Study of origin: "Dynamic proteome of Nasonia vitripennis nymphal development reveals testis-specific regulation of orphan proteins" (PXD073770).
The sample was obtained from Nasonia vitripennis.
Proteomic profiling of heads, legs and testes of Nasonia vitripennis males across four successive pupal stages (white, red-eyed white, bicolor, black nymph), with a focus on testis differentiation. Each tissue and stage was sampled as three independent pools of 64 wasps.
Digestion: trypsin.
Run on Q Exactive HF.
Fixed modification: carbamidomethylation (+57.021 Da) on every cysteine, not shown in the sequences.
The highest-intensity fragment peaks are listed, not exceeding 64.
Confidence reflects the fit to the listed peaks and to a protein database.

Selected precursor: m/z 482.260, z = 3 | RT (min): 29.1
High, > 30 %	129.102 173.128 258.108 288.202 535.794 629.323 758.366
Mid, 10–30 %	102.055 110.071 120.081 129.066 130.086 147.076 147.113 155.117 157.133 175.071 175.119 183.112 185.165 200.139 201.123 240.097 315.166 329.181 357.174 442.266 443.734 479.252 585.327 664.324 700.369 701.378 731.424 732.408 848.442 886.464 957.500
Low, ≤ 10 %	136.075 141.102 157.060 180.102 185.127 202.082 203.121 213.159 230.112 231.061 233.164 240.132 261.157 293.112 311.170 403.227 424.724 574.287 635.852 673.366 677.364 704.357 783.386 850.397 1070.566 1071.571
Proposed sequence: SSTVIAKEPEDIR
Certainty: 0.99
Not ruled out: none
Mods: none | Intensity explained: 63% | Bonds covered: 10 of 12 | Observed mass: 1443.758 Da | Stretches of unproven order: P9-E10
Fragment matches: Imm-E 102.055 | a2 147.076 | b2-H2O 157.060 | internal IA-CO 157.133 | internal TV-CO 173.128 | b2 175.071 | y1 175.119 | internal TV-H2O 183.112 | internal IA 185.127 | internal VI-CO 185.165 | internal AK 200.139 | internal TV 201.123 | internal VI 213.159 | b3-H2O 258.108 | y2 288.202 | internal AKE-H2O 311.170 | y5++ 315.166 | internal AKE 329.181 | b4-H2O 357.174 | y3 403.227 | internal IAKE 442.266 | y7++ 443.734 | y8++ 479.252 | y9++ 535.794 | y10++ 585.327 | y5 629.323 | y11++ 635.852 | y6 758.366 | y7 886.464 | y8 957.500